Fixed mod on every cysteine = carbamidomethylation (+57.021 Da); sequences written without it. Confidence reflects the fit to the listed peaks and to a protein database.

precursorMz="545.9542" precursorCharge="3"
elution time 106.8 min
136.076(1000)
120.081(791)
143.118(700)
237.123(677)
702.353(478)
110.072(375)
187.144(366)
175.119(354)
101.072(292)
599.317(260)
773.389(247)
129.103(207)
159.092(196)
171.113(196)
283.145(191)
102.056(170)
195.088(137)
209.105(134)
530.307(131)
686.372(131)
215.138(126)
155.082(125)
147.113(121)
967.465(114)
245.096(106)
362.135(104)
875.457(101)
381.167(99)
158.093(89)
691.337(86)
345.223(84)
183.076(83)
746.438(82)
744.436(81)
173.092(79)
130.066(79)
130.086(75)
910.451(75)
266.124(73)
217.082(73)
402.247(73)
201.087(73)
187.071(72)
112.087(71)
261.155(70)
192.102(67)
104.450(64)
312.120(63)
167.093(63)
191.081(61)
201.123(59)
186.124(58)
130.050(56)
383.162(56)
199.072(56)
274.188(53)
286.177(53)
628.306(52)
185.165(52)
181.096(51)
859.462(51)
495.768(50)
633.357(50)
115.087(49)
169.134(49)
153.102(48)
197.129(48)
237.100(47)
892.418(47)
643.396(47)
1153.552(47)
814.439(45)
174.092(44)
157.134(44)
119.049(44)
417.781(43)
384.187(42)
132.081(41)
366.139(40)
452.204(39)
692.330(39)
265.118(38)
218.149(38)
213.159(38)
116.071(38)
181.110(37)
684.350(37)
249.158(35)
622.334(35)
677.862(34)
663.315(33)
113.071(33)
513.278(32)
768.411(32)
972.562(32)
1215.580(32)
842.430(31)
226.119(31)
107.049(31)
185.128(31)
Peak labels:
175.119  y1 +R
274.188  y2 +V
402.247  y3 +Q
530.307  y4 +Q
643.396  y5 +L
744.436  y6 +T
859.462  y7 +D
686.372  y11^2+
265.118  b2 +TY
892.418  b7
158.093  y1-17
513.278  y4-17
842.430  y7-17
677.862  y11-17^2+
237.123  a2
101.072  imm(Q)
112.087  imm(R-17)
136.076  imm(Y)
Suggested sequence: TYQDRLDTLQQVR
Conf.: 99%
Elemental formula: C69H114N22O24; Calculated mass: 1634.8376 Da; Precursor mass error: +1.9 ppm; Bond coverage: 8 of 12; Protein: Biotin synthase (bioB, Q7WMQ3); Protein positions: 182-194; Protein's organism: Bordetella bronchiseptica; Precursor neutral mass: 1634.841 Da
Another precursor seems to contribute: AVFYWGHAPNSQTR, 3+, precursor 545.27. Ions: b2 171.113, y6 702.353, y7 773.389, y8 910.451, y10 1153.552

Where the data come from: The sample was obtained from Bordetella bronchiseptica. The sample: material: cells; medium: Stainer-Scholte medium. The protease here was trypsin. Measurements were performed with Q Exactive as the instrument.